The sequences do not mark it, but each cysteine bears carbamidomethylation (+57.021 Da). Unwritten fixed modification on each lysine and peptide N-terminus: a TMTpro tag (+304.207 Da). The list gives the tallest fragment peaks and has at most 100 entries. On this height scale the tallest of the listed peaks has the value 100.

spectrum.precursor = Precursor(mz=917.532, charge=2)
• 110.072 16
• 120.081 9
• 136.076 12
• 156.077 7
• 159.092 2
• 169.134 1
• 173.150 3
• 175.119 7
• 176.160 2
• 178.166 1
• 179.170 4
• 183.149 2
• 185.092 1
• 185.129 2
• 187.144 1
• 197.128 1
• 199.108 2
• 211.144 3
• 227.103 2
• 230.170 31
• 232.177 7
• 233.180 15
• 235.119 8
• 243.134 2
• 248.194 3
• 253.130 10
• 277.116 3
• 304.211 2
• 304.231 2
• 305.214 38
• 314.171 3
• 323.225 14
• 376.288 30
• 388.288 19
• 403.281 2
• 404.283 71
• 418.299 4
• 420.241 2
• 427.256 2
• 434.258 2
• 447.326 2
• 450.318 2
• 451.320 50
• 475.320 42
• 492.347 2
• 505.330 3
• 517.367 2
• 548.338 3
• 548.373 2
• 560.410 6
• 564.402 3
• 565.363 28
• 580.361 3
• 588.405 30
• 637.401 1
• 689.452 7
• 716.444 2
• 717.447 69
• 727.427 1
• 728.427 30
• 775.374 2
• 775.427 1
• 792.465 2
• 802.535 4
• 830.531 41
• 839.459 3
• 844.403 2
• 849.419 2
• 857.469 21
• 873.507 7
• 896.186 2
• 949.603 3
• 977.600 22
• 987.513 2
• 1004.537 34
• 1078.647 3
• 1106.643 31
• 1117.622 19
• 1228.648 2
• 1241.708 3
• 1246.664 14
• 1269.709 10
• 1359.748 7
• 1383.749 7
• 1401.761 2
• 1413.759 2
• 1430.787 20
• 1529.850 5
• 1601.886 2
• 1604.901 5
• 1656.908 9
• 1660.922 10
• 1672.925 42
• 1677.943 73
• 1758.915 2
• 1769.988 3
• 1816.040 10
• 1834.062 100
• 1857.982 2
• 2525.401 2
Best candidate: VALEIFEYNK (very strong)
PTMs: only the fixed ones; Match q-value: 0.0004; Species: Python bivittatus; Measured neutral mass: 1833.049 Da; Order taken from the database: none
Ions assigned:
120.081,imm(F)
136.076,imm(Y)
185.129,int(AL)
243.134,int(LE)
305.214,tag ion
314.171,int(ALE)
376.288,a1
404.283,b1
427.256,int(ALEI)
447.326,a2
451.320,y1
475.320,b2
548.338,y2-17
560.410,a3
565.363,y2
588.405,b3
689.452,a4
717.447,b4
728.427,y3
802.535,a5
830.531,b5
839.459,y4-18
857.469,y4
949.603,a6
977.600,b6
987.513,y5-17
1004.537,y5
1078.647,a7
1106.643,b7
1117.622,y6
1228.648,y7-18
1241.708,a8
1246.664,y7
1269.709,b8
1359.748,y8
1383.749,b9
1413.759,y9-17
1430.787,y9
1834.062,parent

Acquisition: Sample organism: Python bivittatus. The sample: material: heart ventricle tissue; mixed: pooled feeding timepoints (TMT multiplex). Cleavage enzyme: trypsin. Run on Q Exactive HF-X. Note that fragments of known charge are reported as if singly charged.